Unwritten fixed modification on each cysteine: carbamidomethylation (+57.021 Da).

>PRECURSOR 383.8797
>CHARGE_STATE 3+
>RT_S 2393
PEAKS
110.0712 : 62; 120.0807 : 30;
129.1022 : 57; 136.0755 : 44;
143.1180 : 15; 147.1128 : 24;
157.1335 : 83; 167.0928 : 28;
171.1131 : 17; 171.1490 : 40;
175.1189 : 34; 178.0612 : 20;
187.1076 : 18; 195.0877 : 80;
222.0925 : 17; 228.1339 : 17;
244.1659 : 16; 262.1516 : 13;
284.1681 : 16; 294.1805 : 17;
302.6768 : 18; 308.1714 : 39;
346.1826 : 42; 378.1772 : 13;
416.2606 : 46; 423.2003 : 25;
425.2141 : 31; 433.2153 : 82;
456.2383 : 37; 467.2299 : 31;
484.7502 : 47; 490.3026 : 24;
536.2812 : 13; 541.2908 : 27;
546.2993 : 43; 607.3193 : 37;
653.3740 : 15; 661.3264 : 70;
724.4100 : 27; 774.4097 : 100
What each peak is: none made
Ranking: no reliable match

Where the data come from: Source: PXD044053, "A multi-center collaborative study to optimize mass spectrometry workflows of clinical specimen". Sample species: Homo sapiens. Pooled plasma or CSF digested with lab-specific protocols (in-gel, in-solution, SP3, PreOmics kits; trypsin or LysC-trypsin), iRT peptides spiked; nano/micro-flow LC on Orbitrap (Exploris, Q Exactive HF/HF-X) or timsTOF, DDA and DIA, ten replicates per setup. The proteins had been digested by trypsin. Fragment ions were generated by HCD.